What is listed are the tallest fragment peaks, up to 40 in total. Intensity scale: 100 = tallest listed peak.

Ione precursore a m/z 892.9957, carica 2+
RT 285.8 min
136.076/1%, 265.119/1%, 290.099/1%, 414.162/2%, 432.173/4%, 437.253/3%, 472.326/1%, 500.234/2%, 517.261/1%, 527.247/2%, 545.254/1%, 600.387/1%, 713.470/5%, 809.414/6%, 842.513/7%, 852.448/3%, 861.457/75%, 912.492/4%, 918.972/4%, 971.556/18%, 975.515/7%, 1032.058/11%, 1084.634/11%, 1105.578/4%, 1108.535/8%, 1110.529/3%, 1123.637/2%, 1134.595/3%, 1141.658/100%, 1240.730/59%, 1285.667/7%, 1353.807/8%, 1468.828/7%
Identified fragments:
y4 472.326
y5 +Q 600.387
y6 +L 713.470
y7 +E 842.513
y8 +E 971.556
y9 +L 1084.634
y10 +G 1141.658
y11 +V 1240.730
y12 +I 1353.807
y13 +D 1468.828
b5 432.173
b6 +I 545.254
y10-H2O 1123.637
b5-H2O 414.162
b6-H2O 527.247
a6 517.261
int(SSD) 290.099
int(EELQ) 500.234
ID: AASSDIVGLEELQAIIR [confident]
Chemical formula: C77H133N21O27
Theoretical neutral mass: 1783.9680 Da
Precursor mass error: +5.0 ppm
Matched intensity: 63%
Backbone bonds with an ion: 10 of 16
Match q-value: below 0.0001

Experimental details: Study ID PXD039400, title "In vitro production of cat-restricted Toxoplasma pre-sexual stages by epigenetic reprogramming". The study covers Homo sapiens and Toxoplasma gondii RH. The sample: strain: RH AP2XII-1 mAID / AP2XI-2 mAID; material: infected human foreskin fibroblast cells; genotype: AP2XII-1 and AP2XI-2 conditional double knockdown (auxin-inducible degron); treatment: indole-3-acetic acid (AP2 depletion); time: 48 h; medium: DMEM with 10% fetal bovine serum. The digest was prepared with trypsin. These spectra were measured on Q Exactive HF.